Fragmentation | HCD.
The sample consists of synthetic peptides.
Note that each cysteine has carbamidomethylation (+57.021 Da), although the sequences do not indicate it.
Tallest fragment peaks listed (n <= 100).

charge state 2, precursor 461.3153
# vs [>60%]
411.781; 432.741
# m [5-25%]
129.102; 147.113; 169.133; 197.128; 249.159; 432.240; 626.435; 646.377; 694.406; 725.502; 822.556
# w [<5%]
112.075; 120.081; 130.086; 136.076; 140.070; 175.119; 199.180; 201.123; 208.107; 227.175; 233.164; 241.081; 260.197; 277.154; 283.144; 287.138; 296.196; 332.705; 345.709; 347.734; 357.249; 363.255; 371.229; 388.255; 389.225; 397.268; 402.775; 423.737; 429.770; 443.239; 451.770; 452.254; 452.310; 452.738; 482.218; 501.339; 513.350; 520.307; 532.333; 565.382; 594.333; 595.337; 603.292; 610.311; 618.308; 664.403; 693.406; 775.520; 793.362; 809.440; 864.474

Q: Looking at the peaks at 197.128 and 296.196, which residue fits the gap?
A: A difference of 99.068 is observed; it matches valine (V), residue mass 99.068.

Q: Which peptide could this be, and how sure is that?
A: VPVLRPLK
Confidence: 0.99

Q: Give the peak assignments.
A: y7 2+ (411.781); y6 (725.502); y1-H2O (129.102); y7 (822.556); y5 (626.435); b2 (197.128); y1 (147.113); a2 (169.133); y1-NH3 (130.086); y6 2+ (363.255); y4 (513.350); y2 (260.197); b3 (296.196); b5 (565.382); p-H2O 2+ (452.310); y3 (357.249); b7 (775.520)

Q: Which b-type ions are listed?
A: b2, b3, b5 and b7.